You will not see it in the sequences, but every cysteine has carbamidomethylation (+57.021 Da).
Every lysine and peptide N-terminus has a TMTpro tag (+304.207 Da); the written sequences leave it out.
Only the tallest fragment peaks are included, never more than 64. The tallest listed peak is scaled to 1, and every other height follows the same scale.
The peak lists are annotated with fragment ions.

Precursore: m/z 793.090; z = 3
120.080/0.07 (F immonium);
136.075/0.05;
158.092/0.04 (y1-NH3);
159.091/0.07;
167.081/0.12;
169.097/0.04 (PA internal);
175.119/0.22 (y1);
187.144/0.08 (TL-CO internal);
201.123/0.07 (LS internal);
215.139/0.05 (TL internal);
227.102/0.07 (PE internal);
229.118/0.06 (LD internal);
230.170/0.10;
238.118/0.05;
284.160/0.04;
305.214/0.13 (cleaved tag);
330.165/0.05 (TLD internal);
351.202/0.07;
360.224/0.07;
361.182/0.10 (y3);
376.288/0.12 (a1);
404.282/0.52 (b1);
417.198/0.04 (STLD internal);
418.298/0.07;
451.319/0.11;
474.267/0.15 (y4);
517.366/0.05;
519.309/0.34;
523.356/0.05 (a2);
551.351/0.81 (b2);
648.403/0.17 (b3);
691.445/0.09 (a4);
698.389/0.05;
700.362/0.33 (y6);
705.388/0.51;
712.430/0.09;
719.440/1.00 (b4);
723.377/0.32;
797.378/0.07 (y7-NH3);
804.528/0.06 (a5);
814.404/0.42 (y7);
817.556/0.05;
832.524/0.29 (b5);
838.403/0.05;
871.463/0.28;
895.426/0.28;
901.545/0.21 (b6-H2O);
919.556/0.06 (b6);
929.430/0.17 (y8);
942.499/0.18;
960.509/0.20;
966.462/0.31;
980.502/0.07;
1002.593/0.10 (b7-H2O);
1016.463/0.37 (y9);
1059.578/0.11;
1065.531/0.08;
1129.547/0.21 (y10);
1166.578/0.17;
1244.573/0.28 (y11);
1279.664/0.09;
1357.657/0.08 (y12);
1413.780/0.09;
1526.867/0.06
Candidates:
#1 VFPALSTLDLSDNPELGER | 0.99
Modifications: only the fixed ones
Formula: C99[13C]7H170N24[15N]2O35
Share of listed intensity explained: 61%
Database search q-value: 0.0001
Organism: Mus musculus
Residues whose order the peaks leave open: P14-E15, G17-E18

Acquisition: The sample was sourced from Mus musculus. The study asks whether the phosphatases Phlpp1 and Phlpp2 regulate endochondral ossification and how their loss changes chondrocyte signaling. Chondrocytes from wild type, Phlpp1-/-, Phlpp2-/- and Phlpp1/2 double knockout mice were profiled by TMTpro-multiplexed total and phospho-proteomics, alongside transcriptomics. Sample conditions: material: chondrocytes; extract: total protein (unenriched); fraction: 08. Enzyme used for proteolysis: trypsin. Mass spectrometer used: Orbitrap Fusion Lumos.